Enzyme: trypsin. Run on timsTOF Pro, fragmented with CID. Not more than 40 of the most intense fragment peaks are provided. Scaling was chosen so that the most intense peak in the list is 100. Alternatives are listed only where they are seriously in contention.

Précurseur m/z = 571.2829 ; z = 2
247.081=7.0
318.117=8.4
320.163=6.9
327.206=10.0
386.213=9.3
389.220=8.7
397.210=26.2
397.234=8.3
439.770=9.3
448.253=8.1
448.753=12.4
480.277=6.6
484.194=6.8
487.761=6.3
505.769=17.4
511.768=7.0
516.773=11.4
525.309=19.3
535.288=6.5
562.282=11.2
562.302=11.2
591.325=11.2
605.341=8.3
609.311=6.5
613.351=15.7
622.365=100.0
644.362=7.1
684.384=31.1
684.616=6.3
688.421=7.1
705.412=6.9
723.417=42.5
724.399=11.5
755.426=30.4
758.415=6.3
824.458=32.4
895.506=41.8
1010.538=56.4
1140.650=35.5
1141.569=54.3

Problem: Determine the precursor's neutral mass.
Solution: (m/z − 1.00728) × 2 = 1140.551 Da.

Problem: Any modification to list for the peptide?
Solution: None.

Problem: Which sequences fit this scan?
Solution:
  MDATTPKYSK: 99%

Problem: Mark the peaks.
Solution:
ion	m/z
y3	397.210
y4	525.309
y5	622.365
y6	723.417
y7	824.458
y8	895.506
y8^2+	448.253
y9	1010.538
y9^2+	505.769
b2	247.081
b3	318.117
y5-17	605.341
y6-18	705.412
prec-18^2+	562.282
prec	1141.569
TPK internal	327.206

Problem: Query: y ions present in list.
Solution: y3, y4, y5, y6, y7, y8 and y9.